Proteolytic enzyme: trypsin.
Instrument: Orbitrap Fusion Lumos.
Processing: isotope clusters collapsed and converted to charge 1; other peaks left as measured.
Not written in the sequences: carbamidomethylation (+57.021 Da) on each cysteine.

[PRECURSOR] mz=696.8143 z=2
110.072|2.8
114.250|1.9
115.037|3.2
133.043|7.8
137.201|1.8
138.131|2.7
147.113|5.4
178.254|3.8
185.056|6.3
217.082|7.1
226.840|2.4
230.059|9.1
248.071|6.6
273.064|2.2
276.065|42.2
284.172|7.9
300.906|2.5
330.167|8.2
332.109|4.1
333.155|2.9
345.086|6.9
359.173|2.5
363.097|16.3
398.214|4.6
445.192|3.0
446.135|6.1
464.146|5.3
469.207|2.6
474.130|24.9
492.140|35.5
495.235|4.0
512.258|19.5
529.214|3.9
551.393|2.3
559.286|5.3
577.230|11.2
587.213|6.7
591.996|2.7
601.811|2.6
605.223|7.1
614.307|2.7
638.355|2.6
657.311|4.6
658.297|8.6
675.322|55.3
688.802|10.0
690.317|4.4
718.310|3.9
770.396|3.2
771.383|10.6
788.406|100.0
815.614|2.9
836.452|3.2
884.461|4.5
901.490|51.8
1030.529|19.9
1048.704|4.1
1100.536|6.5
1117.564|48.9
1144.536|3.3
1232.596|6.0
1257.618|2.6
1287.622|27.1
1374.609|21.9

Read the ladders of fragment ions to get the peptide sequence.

Precursor m/z 696.8143, charge 2+, neutral mass 1391.614 Da.

Series: y; read from: C-terminus; start: water plus a proton (19.018):
y1 147.113: +128.095 = K
y2 284.172: +137.059 = H
y3 398.214: +114.042 = N
y4 512.258: +114.044 = N
y5 675.322: +163.064 = Y
y6 788.406: +113.084 = L/I
y7 901.490: +113.084 = L/I
y8 1030.529: +129.039 = E
y9 1117.564: +87.035 = S
y10 1232.596: +115.032 = D
Last y -> MH+ (whole peptide): 160.03 = C(+57.02)

b series, read from the N-terminus, beginning at a proton (1.007):
b2 276.065: +275.058 = a gap that could be C(+57.02) + D
b3 363.097: +87.032 = S
b4 492.140: +129.043 = E
b5 605.223: +113.083 = L/I
b6 718.310: +113.087 = L/I

Spectrum assigned to CDSEILYNNHK (calc. 1391.614 Da). Caveat: nothing in these steps tells L from I.

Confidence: 0.99
Ions assigned: immonium H 110.072; a1 133.043; y1 147.113; SE internal 217.082; a2 248.071; b2 276.065; y2 284.172; SEI internal 330.167; DSE internal 332.109; b3-H2O 345.086; b3 363.097; y3 398.214; DSEI internal 445.192; a4 464.146; b4-H2O 474.130; b4 492.140; y4-NH3 495.235; y4 512.258; YNNH internal 529.214; y9++ 559.286; a5 577.230; b5-H2O 587.213; b5 605.223; y5-NH3 658.297; y5 675.322; a6 690.317; b6 718.310; y6-NH3 771.383; y6 788.406; y7-NH3 884.461; y7 901.490; y8 1030.529; y9-NH3 1100.536; y9 1117.564; y10 1232.596